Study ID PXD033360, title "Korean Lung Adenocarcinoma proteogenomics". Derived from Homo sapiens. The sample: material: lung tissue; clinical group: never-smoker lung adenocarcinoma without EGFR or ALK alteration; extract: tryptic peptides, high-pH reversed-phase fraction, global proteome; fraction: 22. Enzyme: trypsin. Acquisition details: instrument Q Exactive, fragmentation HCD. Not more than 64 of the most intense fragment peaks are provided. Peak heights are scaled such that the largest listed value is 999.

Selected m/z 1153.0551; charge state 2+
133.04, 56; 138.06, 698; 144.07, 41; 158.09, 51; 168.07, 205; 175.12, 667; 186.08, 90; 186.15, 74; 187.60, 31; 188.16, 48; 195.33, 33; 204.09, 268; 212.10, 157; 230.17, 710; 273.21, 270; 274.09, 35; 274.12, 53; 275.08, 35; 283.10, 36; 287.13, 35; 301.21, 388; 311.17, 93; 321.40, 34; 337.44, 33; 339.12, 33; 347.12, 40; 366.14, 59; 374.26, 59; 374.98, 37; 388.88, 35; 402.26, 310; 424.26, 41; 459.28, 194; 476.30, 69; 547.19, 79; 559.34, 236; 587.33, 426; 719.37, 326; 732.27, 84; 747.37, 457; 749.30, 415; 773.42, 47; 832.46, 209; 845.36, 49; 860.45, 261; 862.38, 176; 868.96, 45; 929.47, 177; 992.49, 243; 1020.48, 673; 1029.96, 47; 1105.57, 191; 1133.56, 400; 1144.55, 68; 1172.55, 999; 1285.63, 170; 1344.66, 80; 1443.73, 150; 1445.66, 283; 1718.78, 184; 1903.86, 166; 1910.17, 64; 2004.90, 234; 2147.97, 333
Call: (+229.16)-ATGQC(+57.02)LC(+57.02)LPNVIGQNC(+57.02)DR
Chance of being right: 99%
Calculated mass: 2304.0976 Da
Error: -0.8 ppm
Explained intensity: 79%
Backbone bonds with an ion: 12 of 17
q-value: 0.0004
Protein: Laminin subunit beta-1 (LAMB1, P07942)
Protein's organism: Homo sapiens
Measured neutral mass: 2304.096 Da
Order not shown by the fragments: P9-N10, G13-D17
Assignments:
133.04, 56 imm(C(cam)); 138.06, 698 unassigned; 144.07, 41 unassigned; 158.09, 51 y1-NH3; 168.07, 205 unassigned; 175.12, 667 y1; 186.08, 90 unassigned; 186.15, 74 unassigned; 187.60, 31 unassigned; 188.16, 48 unassigned; 195.33, 33 unassigned; 204.09, 268 unassigned; 212.10, 157 int PN; 230.17, 710 cleaved tag; 273.21, 270 a1; 274.09, 35 unassigned; 274.12, 53 int C(+57.02)L; 275.08, 35 int NC(+57.02); 283.10, 36 unassigned; 287.13, 35 int TGQ; 301.21, 388 b1; 311.17, 93 int PNV; 321.40, 34 unassigned; 337.44, 33 unassigned; 339.12, 33 unassigned; 347.12, 40 unassigned; 366.14, 59 unassigned; 374.26, 59 a2; 374.98, 37 unassigned; 388.88, 35 unassigned; 402.26, 310 b2; 424.26, 41 int LPNV; 459.28, 194 b3; 476.30, 69 unassigned; 547.19, 79 y4-NH3; 559.34, 236 a4; 587.33, 426 b4; 719.37, 326 a5; 732.27, 84 y6-NH3; 747.37, 457 b5; 749.30, 415 y6; 773.42, 47 unassigned; 832.46, 209 a6; 845.36, 49 y7-NH3; 860.45, 261 b6; 862.38, 176 y7; 868.96, 45 unassigned; 929.47, 177 unassigned; 992.49, 243 a7; 1020.48, 673 b7; 1029.96, 47 unassigned; 1105.57, 191 a8; 1133.56, 400 b8; 1144.55, 68 prec-NH3++; 1172.55, 999 y10; 1285.63, 170 y11; 1344.66, 80 b10; 1443.73, 150 b11; 1445.66, 283 y12; 1718.78, 184 y14; 1903.86, 166 y16; 1910.17, 64 unassigned; 2004.90, 234 y17; 2147.97, 333 unassigned